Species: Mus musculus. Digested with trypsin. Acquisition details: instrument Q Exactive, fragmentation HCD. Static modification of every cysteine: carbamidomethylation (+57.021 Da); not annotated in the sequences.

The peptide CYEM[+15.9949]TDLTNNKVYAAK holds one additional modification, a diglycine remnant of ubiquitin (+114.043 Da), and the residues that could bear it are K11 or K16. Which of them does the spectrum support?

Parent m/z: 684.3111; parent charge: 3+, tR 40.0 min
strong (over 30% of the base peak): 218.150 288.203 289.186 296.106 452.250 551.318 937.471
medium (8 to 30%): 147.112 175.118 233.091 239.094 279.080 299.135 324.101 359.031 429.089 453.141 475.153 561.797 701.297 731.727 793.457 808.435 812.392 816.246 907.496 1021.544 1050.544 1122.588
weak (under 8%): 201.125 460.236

K11 bears the modification, and the peptide is CYEM[+15.9949]TDLTNNK[+114.0429]VYAAK. The assignment to K11 agrees with y2 at 218.150, y3 at 289.186 and y4 at 452.250, while the assignment to K16 does not.

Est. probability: 99%
Peak identities: 147.112 y1 | 218.150 y2 | 289.186 y3 | 452.250 y4 | 551.318 y5 | 793.457 y6 | 907.496 y7 | 1021.544 y8 | 1122.588 y9 | 561.797 y9²⁺ | 324.101 b2 | 453.141 b3 | 816.246 b6 | 201.125 y2-NH3 | 296.106 a2